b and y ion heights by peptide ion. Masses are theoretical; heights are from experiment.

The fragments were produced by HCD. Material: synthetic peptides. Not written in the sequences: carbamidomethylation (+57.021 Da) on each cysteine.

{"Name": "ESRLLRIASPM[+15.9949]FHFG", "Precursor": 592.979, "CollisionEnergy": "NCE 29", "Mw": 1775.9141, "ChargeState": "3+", "mz": [777.914,709.385,223.108,635.850,360.167,378.230,513.806,751.323,376.165,419.681,909.392], "intensity": [100,100,65,54,19,14,14,7,6,5,5], "label": ["b13²⁺","b12²⁺","y2","b11²⁺","y3","b6²⁺","b9²⁺","y6","y6²⁺","y7²⁺","y8"]}

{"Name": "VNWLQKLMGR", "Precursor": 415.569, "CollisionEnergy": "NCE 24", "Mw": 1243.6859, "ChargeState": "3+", "mz": [573.316,516.295,363.181,732.419,423.255,476.265,604.360,214.119,845.503,232.140,400.198,366.713,302.684,513.282,175.119], "intensity": [100,70,22,21,20,17,16,15,14,8,5,5,4,1,1], "label": ["y9²⁺","y8²⁺","y3","y6","y7²⁺","y4","y5","b2","y7","y2","b3","y6²⁺","y5²⁺","b4","y1"]}

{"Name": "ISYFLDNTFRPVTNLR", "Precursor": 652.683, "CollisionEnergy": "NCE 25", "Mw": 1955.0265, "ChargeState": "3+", "mz": [878.462,921.979,796.931,723.397,666.855,201.123,609.341,364.187,699.415,511.255,552.320,501.796,428.262,624.339,629.317,175.119,350.211,503.294,739.366,288.203,1101.525,402.246], "intensity": [100,93,83,81,39,28,14,5,5,5,3,3,2,1,1,1,1,1,1,1,1,1], "label": ["y14²⁺","y15²⁺","y13²⁺","y12²⁺","y11²⁺","b2","y10²⁺","b3","y6","b4","y9²⁺","y8²⁺","y7²⁺","b5","b10²⁺","y1","y6²⁺","y4","b6","y2","b9","y3"]}

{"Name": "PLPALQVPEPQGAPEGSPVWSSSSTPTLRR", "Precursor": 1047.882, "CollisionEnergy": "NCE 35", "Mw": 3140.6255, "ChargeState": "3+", "mz": [1212.101,1099.053,175.119,211.144,922.469,379.234,986.498,1261.635,809.421,308.197,1163.575,620.377,1466.252,492.318,642.405,1617.834,1325.665], "intensity": [100,83,57,56,24,24,19,17,15,14,12,12,10,8,8,7,6], "label": ["y23²⁺","y21²⁺","y1","b2","y17²⁺","b4","y19²⁺","y24²⁺","y15²⁺","b3","y22²⁺","b6","y28²⁺","b5","y5","y15","y25²⁺"]}

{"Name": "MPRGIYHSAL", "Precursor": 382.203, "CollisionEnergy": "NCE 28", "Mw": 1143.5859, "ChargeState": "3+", "mz": [507.280,132.102,471.734,428.218,718.370,203.139,427.230,290.171,555.307,458.754,760.399,855.429], "intensity": [100,24,20,20,17,8,8,4,3,3,1,1], "label": ["y9²⁺","y1","b8²⁺","b7²⁺","b6","y2","y4","y3","b5","y8²⁺","y7","b7"]}

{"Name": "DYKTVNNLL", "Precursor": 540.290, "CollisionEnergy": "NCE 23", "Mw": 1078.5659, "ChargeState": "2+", "mz": [835.394,418.201,132.102,948.479,721.352,474.743,279.098,801.483,245.186,607.309,407.193,508.240,361.179,673.388], "intensity": [100,49,27,22,17,17,12,11,11,10,3,3,2,2], "label": ["b7","b7²⁺","y1","b8","b6","b8²⁺","b2","y7","y2","b5","b3","b4","b6²⁺","y6"]}

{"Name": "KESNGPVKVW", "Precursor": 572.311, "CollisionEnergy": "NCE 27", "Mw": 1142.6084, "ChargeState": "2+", "mz": [470.267,840.457,712.362,205.097,304.166,886.478,939.526,1015.521,432.261,420.732,685.403,628.382,459.220,516.241,799.446,258.145,345.177,613.294], "intensity": [100,41,35,31,28,17,16,12,9,5,4,3,3,3,3,2,2,1], "label": ["b9²⁺","b8","b7","y1","y2","y8","b9","y9","y3","b8²⁺","y6","y5","b4","b5","y7","b2","b3","b6"]}